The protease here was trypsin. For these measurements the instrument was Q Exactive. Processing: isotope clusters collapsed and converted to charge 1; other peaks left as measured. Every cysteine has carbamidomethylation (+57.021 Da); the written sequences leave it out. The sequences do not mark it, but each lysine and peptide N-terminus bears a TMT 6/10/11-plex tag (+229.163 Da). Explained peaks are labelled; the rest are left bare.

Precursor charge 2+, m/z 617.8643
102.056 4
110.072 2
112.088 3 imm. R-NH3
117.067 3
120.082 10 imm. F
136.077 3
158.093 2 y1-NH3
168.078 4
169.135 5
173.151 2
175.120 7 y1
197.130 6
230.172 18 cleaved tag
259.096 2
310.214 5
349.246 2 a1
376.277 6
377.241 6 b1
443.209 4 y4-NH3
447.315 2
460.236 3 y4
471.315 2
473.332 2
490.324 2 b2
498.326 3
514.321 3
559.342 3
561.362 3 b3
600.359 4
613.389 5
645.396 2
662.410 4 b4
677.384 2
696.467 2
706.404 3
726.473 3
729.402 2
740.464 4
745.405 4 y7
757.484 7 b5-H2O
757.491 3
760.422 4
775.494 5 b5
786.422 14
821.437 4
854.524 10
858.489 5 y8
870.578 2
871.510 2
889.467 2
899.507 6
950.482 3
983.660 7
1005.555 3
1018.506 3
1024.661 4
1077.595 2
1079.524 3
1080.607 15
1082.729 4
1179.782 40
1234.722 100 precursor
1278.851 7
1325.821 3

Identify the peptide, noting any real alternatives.
FLATIPMGR
P(correct): 0.99

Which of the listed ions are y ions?
y1, y4, y7 and y8.

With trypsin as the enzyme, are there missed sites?
None.

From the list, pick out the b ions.
b1, b2, b3, b4 and b5.

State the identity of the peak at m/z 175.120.
The peak at m/z 175.120 is y1: the last residue (R), charge 1+.